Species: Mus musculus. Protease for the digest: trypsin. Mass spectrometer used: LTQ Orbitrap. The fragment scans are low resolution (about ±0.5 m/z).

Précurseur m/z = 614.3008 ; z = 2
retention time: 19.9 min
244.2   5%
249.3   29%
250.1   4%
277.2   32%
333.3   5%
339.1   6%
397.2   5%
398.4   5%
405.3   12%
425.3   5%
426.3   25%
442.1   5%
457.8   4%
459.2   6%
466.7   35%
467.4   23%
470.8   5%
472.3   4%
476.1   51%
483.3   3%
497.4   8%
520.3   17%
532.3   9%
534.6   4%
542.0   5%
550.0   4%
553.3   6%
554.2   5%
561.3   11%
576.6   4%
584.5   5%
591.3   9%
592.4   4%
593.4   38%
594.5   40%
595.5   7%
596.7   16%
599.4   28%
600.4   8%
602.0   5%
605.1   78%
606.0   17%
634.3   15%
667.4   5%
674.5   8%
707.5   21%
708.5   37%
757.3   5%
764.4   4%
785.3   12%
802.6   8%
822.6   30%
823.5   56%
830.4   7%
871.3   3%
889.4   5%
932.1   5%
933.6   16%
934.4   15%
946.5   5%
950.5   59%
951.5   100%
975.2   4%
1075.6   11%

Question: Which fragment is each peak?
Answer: 426.3 y(4); 497.4 y(5); 594.5 y(6); 708.5 y(7); 823.5 y(8); 951.5 y(9); 476.1 y(9)²⁺; 277.2 b(2); 405.3 b(3); 520.3 b(4); 634.3 b(5); 802.6 b(7); 889.4 b(8); 946.5 b(9); 1075.6 b(10); 933.6 y(9)-H2O; 467.4 y(9)-H2O²⁺; 249.3 a(2); 605.1 precursor-H2O²⁺; 595.5 y(6) isotope

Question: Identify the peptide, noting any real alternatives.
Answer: YLQDNPASGEK[Label:13C(6)]
Estimated confidence: 0.99